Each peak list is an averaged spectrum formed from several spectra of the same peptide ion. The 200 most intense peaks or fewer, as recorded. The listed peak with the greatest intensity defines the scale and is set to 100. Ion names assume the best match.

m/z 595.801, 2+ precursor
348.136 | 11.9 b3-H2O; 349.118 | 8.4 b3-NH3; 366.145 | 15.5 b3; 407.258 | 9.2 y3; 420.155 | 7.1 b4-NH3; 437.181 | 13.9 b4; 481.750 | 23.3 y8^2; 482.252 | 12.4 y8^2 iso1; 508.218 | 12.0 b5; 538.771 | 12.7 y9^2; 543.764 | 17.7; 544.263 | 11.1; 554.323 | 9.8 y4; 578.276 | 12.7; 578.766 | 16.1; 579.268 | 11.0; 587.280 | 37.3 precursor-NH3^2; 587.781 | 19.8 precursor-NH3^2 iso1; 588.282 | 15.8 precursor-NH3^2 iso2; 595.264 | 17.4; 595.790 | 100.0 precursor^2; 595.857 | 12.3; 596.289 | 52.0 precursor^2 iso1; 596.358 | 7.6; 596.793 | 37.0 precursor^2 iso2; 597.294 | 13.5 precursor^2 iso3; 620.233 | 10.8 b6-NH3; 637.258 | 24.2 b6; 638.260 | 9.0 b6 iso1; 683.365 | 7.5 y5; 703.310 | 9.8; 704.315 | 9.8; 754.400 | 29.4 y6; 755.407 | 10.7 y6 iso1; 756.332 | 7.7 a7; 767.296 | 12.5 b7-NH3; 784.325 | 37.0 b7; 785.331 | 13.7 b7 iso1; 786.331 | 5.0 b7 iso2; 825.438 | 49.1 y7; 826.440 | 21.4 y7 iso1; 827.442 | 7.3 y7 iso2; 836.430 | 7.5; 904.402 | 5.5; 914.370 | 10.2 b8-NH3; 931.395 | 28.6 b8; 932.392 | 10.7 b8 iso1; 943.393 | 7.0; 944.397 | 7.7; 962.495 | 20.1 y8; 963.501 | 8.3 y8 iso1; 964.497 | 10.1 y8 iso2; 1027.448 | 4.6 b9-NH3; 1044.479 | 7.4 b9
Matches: {"NNHAAEFFLK": "99%"}
Modifications: none | Molecular formula: C55H79N15O15 | Share of listed intensity explained: 83% | Bond coverage: 9 of 9 | Order not shown by the fragments: none

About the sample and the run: The biological source of the sample is Zea mays. Fragmentation method: CID.